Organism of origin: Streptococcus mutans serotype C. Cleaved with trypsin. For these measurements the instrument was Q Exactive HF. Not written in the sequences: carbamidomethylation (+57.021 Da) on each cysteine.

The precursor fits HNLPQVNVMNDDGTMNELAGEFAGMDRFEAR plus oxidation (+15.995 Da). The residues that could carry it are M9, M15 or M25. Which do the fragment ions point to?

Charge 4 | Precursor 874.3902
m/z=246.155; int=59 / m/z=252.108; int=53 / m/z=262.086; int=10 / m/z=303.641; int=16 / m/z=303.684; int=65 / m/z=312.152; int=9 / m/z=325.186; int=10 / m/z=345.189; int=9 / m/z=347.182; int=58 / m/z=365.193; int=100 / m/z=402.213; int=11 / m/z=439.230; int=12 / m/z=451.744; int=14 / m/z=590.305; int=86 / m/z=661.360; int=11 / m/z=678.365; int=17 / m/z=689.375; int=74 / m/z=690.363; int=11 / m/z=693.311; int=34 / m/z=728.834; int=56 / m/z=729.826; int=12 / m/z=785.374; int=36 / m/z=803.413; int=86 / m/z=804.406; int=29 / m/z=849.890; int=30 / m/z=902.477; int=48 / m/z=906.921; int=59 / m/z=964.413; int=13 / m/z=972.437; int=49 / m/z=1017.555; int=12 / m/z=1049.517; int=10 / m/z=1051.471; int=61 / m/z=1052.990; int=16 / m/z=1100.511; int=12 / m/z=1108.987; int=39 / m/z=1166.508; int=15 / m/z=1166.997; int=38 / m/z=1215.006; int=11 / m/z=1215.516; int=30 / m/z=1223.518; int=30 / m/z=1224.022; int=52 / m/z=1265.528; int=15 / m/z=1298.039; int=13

Modified at M9: HNLPQVNVM[+15.9949]NDDGTMNELAGEFAGMDRFEAR. The site that agrees with y17 2+ at 972.437, y19 2+ at 1051.471 and y20 2+ at 1108.987 is M9 and not M15. Evidence: y13 2+ at 728.834, y16 2+ at 906.921 and y17 2+ at 972.437. Fits M9. Does not fit M25.

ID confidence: 0.99
Annotation: 246.155 (y2), 678.365 (y5), 693.311 (y12 2+), 728.834 (y13 2+), 785.374 (y14 2+), 849.890 (y15 2+), 906.921 (y16 2+), 972.437 (y17 2+), 1051.471 (y19 2+), 1108.987 (y20 2+), 1166.508 (y21 2+), 1223.518 (y22 2+), 252.108 (b2), 365.193 (b3), 590.305 (b5), 689.375 (b6), 345.189 (b6 2+), 803.413 (b7), 402.213 (b7 2+), 902.477 (b8), 451.744 (b8 2+), 1049.517 (b9), 1215.006 (y22-NH3 2+), 347.182 (b3-H2O), 262.086 (M[+15.9949]N internal), 325.186 (NLP internal), 439.230 (PQVN internal), 1215.516 (y22-NH3 2+ isotope), 1224.022 (y22 2+ isotope)